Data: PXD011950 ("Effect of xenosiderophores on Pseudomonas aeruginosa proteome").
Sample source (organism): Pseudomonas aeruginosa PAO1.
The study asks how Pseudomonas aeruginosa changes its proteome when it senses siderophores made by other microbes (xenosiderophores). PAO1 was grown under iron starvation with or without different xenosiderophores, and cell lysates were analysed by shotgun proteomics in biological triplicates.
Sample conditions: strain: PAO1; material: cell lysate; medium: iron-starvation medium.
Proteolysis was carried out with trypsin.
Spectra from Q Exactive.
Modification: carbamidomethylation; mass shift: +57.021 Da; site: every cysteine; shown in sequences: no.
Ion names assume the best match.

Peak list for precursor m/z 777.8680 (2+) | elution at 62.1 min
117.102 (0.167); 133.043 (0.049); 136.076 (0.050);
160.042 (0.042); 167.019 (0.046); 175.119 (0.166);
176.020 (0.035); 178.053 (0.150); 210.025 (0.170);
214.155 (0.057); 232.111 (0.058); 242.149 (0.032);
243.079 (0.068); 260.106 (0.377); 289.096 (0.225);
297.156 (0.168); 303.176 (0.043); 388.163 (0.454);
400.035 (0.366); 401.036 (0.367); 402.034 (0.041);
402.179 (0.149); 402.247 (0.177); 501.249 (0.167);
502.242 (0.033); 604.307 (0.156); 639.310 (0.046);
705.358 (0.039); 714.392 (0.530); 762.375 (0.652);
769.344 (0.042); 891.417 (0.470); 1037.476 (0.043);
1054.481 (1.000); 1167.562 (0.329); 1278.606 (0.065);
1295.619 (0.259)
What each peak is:
175.119 → y1
303.176 → y2
402.247 → y3
604.307 → y5
705.358 → y6
762.375 → y7
891.417 → y8
1054.481 → y9
1167.562 → y10
1295.619 → y11
260.106 → b2
388.163 → b3
501.249 → b4
1278.606 → y11-NH3
639.310 → y11-H2O^2+
232.111 → a2
769.344 → precursor-NH3^2+
214.155 → int(QI-CO)
242.149 → int(QI)
289.096 → int(CQ)
402.179 → int(CQI)
133.043 → imm C(cam)
136.076 → imm Y
Top candidate: VCQIYEGTSDVQR
ID confidence: 99%
Modified residues: only the fixed ones; Formula: C64H103N19O24S; Backbone bonds with an ion: 10 of 12; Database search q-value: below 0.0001; Residues the ladder does not order: V1-C2, S9-D10